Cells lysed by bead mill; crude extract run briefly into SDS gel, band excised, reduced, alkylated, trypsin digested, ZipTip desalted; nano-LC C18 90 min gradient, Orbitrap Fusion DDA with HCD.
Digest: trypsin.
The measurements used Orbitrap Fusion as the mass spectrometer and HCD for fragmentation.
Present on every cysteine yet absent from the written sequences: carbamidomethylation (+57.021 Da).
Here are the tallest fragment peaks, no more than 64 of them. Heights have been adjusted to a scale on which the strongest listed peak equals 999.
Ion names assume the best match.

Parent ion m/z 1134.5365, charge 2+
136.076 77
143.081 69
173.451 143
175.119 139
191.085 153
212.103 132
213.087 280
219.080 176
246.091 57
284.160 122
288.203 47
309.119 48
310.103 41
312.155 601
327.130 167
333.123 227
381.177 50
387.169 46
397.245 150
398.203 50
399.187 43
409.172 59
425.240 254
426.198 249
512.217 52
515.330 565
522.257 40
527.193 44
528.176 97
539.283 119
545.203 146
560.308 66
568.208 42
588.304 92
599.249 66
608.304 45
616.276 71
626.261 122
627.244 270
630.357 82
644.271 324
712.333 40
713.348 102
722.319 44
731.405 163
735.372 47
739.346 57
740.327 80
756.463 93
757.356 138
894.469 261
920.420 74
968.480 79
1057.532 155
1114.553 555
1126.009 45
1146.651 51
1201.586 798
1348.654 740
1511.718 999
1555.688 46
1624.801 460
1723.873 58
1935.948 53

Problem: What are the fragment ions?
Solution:
| m/z | ion |
|---|---|
| 175.119 | y1 |
| 288.203 | y2 |
| 515.330 | y5 |
| 630.357 | y6 |
| 731.405 | y7 |
| 894.469 | y8 |
| 1057.532 | y9 |
| 1114.553 | y10 |
| 1201.586 | y11 |
| 1348.654 | y12 |
| 1511.718 | y13 |
| 1624.801 | y14 |
| 1723.873 | y15 |
| 1935.948 | y17 |
| 968.480 | y17^2 |
| 219.080 | b2 |
| 333.123 | b3 |
| 545.203 | b5 |
| 644.271 | b6 |
| 757.356 | b7 |
| 920.420 | b8 |
| 527.193 | b5-H2O |
| 528.176 | b5-NH3 |
| 626.261 | b6-H2O |
| 627.244 | b6-NH3 |
| 739.346 | b7-H2O |
| 740.327 | b7-NH3 |
| 191.085 | a2 |
| 616.276 | a6 |
| 212.103 | internal NP |
| 213.087 | internal PD |
| 246.091 | internal MN |
| 312.155 | internal PDV |
| 327.130 | internal NPD |
| 425.240 | internal PDVI |
| 426.198 | internal NPDV |
| 588.304 | internal PDVIY |
| 735.372 | internal PDVIYF |
| 136.076 | imm(Y) |

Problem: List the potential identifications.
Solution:
* SMNPDVIYFSGYYTDGGLLR (0.99)

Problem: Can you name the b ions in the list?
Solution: b2, b3, b5, b6, b7 and b8.

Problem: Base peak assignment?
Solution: That's y13 at m/z 1511.718, in other words the last 13 residues (YFSGYYTDGGLLR), charge 1+.